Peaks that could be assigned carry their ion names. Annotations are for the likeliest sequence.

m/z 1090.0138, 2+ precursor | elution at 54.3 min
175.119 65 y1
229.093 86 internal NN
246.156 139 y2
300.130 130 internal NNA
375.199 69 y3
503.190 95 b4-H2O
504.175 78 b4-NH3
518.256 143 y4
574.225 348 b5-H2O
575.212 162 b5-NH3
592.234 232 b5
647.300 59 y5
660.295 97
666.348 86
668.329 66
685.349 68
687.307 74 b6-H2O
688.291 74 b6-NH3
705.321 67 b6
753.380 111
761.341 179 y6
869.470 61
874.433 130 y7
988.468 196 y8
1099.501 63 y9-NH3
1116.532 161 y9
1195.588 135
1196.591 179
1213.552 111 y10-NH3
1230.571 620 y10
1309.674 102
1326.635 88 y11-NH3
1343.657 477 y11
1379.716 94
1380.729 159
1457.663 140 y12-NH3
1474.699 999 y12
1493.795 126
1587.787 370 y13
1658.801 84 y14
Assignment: EYNNAIMLNQNLNEE[Methyl]EAR (fairly high, 85%)
Chemical formula: C90H143N27O34S
Monoisotopic mass: 2178.0011 Da
Intensity explained: 81%
Bond coverage: 14 of 17
Observed mass: 2178.013 Da
Residues whose order the peaks leave open: E1-N4

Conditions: organism=Maribacter sp. MAR_2009_72. Sample conditions: strain: MAR_2009_72 (DSM 29384); material: cells; medium: HaHa_100V with 0.3 g/L casamino acids; treatment: galactose; dose: 2 g/L; time: harvest at OD600 0.25. The sample was digested using trypsin. Data were collected with HCD fragmentation on Q Exactive HF.